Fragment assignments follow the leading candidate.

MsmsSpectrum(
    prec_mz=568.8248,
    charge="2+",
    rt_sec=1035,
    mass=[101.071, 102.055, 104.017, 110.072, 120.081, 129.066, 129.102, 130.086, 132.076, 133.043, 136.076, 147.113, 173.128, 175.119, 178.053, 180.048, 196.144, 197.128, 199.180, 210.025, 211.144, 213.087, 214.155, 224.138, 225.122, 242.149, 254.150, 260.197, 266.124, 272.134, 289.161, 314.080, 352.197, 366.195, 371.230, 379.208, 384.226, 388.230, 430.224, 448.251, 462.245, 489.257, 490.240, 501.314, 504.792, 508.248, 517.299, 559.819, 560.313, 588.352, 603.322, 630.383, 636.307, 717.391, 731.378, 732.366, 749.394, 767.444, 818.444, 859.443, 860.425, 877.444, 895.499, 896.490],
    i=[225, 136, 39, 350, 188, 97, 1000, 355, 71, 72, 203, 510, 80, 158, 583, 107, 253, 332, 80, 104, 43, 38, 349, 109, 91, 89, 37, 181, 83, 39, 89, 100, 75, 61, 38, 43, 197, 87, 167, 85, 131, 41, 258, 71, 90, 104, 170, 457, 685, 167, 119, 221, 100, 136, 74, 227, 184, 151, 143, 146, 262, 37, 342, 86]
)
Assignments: 147.11 y_1+ | 260.20 y_2+ | 517.30 y_4+ | 630.38 y_5+ | 767.44 y_6+ | 384.23 y_6++ | 895.50 y_8+ | 448.25 y_8++ | 504.79 y_9++ | 242.15 b_2+ | 749.39 b_7+ | 877.44 b_8+ | 129.10 y_1-H2O+ | 130.09 y_1-NH3+ | 371.23 y_3-NH3+ | 224.14 b_2-H2O+ | 225.12 b_2-NH3+ | 352.20 b_4-H2O+ | 489.26 b_5-H2O+ | 490.24 b_5-NH3+ | 603.32 b_6-NH3+ | 731.38 b_7-H2O+ | 732.37 b_7-NH3+ | 366.20 b_7-H2O++ | 859.44 b_8-H2O+ | 860.43 b_8-NH3+ | 430.22 b_8-H2O++ | 101.07 a_1+ | 214.16 a_2+ | 559.82 precursor-H2O++ | 560.31 precursor-NH3++ | 129.07 int. GA | 266.12 int. GAH | 379.21 int. LGAH | 508.25 int. HLEQ | 102.06 immonium E | 110.07 immonium H
Top candidate: QLGAHLEQLK
Confidence: confident
Chemical formula: C50H85N15O15; Calculated monoisotopic mass: 1135.6350 Da; Precursor mass error: +0.1 ppm; Explained intensity: 69%; Neutral mass: 1135.635 Da

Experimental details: Source species: Homo sapiens. Sample details: material: ejaculated spermatozoa. Digestion was done with trypsin. Note that fragmentation was by HCD.